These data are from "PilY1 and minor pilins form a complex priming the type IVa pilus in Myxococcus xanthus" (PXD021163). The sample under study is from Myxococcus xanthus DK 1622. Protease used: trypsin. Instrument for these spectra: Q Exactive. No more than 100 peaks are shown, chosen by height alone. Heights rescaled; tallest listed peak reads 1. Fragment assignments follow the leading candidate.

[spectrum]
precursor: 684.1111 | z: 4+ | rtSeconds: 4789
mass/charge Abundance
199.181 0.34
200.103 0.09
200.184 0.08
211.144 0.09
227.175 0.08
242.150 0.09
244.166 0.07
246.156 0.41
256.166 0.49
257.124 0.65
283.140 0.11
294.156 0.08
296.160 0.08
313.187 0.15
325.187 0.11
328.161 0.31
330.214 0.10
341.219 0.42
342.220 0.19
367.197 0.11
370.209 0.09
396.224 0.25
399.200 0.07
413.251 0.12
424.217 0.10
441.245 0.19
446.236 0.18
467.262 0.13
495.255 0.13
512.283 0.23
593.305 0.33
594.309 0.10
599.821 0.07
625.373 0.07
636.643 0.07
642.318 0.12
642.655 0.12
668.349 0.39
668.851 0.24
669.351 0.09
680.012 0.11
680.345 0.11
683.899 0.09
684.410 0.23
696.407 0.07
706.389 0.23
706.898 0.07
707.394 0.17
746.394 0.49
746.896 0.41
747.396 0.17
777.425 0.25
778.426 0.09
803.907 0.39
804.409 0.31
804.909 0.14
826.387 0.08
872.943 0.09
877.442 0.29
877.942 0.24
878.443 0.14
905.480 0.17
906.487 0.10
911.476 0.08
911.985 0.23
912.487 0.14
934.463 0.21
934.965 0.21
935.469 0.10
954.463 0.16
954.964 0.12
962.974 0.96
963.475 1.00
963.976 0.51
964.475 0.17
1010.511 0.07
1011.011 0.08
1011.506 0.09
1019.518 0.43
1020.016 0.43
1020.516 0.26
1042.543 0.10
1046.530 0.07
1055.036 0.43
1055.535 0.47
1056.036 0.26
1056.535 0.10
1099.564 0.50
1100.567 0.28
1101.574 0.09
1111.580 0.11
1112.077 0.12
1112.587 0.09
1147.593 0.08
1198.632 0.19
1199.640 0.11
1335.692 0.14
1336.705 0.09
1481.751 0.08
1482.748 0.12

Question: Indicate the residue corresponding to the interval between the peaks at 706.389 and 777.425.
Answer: Between the peaks lies a gap of 71.036, matching alanine (A), for which the residue mass is 71.037.

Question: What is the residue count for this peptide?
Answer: Number of residues: 27.

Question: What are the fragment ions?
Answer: 246.156 is y2; 446.236 is y4; 593.305 is y5; 706.389 is y6; 777.425 is y7; 905.480 is y8; 1042.543 is y9; 1099.564 is y10; 367.197 is y10+++; 1198.632 is y11; 599.821 is y11++; 1335.692 is y12; 668.349 is y12++; 746.394 is y14++; 803.907 is y15++; 877.442 is y16++; 934.463 is y17++; 962.974 is y18++; 642.318 is y18+++; 1019.518 is y19++; 680.012 is y19+++; 1055.036 is y20++; 1111.580 is y21++; 256.166 is b3; 313.187 is b4; 441.245 is b5; 512.283 is b6; 625.373 is b7; 696.407 is b8; 954.463 is y18-NH3++; 1010.511 is y19-H2O++; 1046.530 is y20-NH3++; 424.217 is b5-NH3; 495.255 is b6-NH3; 413.251 is a5; 200.103 is QA internal; 242.150 is LAG internal; 257.124 is AGQ internal; 294.156 is GVH internal; 328.161 is AGQA internal; 370.209 is LAGQ internal; 594.309 is y5 isotope; 642.655 is y18+++ isotope; 668.851 is y12++ isotope; 669.351 is y12++ 2nd isotope; 680.345 is y19+++ isotope; 707.394 is y6 isotope; 746.896 is y14++ isotope; 747.396 is y14++ 2nd isotope; 778.426 is y7 isotope; 804.409 is y15++ isotope; 804.909 is y15++ 2nd isotope; 877.942 is y16++ isotope; 878.443 is y16++ 2nd isotope; 906.487 is y8 isotope; 934.965 is y17++ isotope; 935.469 is y17++ 2nd isotope; 954.964 is y18-NH3++ isotope; 963.475 is y18++ isotope; 963.976 is y18++ 2nd isotope; 964.475 is y18++ 3rd isotope; 1011.011 is y19-H2O++ isotope; 1011.506 is y19-H2O++ 2nd isotope; 1020.016 is y19++ isotope; 1020.516 is y19++ 2nd isotope; 1055.535 is y20++ isotope; 1056.036 is y20++ 2nd isotope; 1056.535 is y20++ 3rd isotope; 1100.567 is y10 isotope; 1101.574 is y10 2nd isotope; 1112.077 is y21++ isotope; 1112.587 is y21++ 2nd isotope; 1199.640 is y11 isotope; 1336.705 is y12 isotope

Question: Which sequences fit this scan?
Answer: ALAGQALALGNFDGVHVGHQALFAEAR
How sure: confident

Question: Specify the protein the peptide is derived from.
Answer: Riboflavin biosynthesis protein (ribF, Q1D097), residues 13 to 39.

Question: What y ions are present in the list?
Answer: y2, y4, y5, y6, y7, y8, y9, y10, y11, y12, y14, y15, y16, y17, y18, y19, y20 and y21.